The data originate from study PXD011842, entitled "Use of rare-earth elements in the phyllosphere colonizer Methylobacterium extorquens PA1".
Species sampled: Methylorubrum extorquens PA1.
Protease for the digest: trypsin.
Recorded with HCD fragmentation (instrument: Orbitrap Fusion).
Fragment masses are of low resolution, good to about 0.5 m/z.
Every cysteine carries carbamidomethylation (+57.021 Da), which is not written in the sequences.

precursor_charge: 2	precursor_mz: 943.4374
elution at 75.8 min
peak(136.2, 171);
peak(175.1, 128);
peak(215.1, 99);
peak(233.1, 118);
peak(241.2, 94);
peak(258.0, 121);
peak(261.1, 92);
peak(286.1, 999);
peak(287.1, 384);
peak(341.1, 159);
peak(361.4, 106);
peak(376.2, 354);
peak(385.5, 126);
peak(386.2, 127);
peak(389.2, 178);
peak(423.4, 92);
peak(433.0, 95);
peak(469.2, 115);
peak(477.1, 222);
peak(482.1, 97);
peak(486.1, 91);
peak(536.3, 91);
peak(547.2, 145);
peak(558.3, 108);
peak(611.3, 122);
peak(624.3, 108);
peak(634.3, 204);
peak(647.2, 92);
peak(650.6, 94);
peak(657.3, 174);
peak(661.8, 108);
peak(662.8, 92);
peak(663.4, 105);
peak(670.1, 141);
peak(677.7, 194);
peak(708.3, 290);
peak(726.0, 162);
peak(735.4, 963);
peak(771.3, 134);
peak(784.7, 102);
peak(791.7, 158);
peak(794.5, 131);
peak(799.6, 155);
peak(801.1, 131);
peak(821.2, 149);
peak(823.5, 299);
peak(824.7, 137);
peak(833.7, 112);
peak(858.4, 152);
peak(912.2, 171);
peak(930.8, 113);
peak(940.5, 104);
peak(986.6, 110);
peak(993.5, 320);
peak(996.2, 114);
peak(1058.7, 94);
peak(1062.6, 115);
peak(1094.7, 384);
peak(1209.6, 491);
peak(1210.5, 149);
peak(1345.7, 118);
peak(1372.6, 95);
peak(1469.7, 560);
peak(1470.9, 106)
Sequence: ADVMPYDTGIDSTMLTR
Chance of being right: 0.99
PTMs: none
Elemental formula: C79H128N20O29S2
Calculated mass: 1884.8598 Da
Mass error: +0.3 ppm
Matched intensity: 46%
Cleavages seen: 9 of 16
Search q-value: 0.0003
Organism: Methylorubrum extorquens
Precursor neutral mass: 1884.860 Da
Peaks accounted for:
Y immonium	136.2
y1	175.1
b3	286.1
y3 or a4	389.2
y6	708.3
y13 2+	735.4
y14 2+	801.1
y7	823.5
y7 isotope	824.7
y9	993.5
y10	1094.7
y11	1209.6
y11 isotope	1210.5
y12	1372.6
y13	1469.7
y13 isotope	1470.9